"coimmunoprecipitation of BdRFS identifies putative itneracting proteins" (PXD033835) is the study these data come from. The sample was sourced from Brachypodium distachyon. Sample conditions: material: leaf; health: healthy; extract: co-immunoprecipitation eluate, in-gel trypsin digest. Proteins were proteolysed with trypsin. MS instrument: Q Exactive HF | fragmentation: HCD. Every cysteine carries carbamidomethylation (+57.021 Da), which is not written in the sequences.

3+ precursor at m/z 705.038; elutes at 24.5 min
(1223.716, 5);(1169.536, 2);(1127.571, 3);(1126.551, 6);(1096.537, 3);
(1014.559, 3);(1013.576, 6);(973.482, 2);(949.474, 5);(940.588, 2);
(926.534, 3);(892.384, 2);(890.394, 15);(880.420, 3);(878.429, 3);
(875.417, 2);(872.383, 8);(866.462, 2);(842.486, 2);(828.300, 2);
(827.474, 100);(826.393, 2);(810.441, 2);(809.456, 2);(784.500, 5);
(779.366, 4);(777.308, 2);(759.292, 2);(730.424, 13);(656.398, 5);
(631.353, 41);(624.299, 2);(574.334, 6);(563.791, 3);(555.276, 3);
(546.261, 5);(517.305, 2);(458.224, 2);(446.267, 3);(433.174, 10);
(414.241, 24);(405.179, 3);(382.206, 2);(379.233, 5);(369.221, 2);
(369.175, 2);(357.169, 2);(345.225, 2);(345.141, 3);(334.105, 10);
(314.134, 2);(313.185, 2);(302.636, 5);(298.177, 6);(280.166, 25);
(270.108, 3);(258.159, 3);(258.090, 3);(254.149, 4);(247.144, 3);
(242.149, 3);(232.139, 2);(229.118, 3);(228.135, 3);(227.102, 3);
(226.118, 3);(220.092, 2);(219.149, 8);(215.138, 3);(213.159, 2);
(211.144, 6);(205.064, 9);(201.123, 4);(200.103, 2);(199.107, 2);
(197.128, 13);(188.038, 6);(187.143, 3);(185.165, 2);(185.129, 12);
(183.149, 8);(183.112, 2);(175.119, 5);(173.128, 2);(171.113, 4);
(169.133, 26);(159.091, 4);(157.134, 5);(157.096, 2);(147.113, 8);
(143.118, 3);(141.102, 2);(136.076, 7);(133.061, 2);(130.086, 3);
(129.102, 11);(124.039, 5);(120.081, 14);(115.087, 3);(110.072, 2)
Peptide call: GM(ox)EVIDTGAPLSVPVGGATLGR
Match probability: 99%
Formula: C90H153N25O31S
Share of listed intensity explained: 68%
Backbone bonds with an ion: 16 of 21
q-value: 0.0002
Observed mass: 2112.092 Da
Ions assigned:
y_1: 175.119
y_2: 232.139
y_3: 345.225
y_4: 446.267
y_5: 517.305
y_6: 574.334
y_7: 631.353
y_8: 730.424
y_9: 827.474
y_9++: 414.241
y_10: 926.534
y_11: 1013.576
y_13: 1223.716
b_2: 205.064
b_3: 334.105
b_4: 433.174
b_5: 546.261
b_9: 890.394
y_9-H2O: 809.456
y_9-NH3: 810.441
b_3-CH4SO: 270.108
b_4-CH4SO: 369.175
b_9-CH4SO: 826.393
b_9-H2O: 872.383
b_12-H2O: 1169.536
a_4: 405.179
int VG-CO: 129.102
int LG-CO: 143.118
int VG: 157.096
int VP-CO: 169.133
int LG: 171.113
int LS-CO: 173.128
int LS-H2O: 183.112
int PL-CO: 183.149
int VI-CO: 185.165
int TL-CO: 187.143
int VP: 197.128
int LS: 201.123
int PL: 211.144
int VI: 213.159
int TL: 215.138
int GAP: 226.118
int EV: 229.118
int PVG: 254.149
int PLS-H2O: 280.166
int PLS: 298.177
int DTGA: 345.141
int PVGGA: 382.206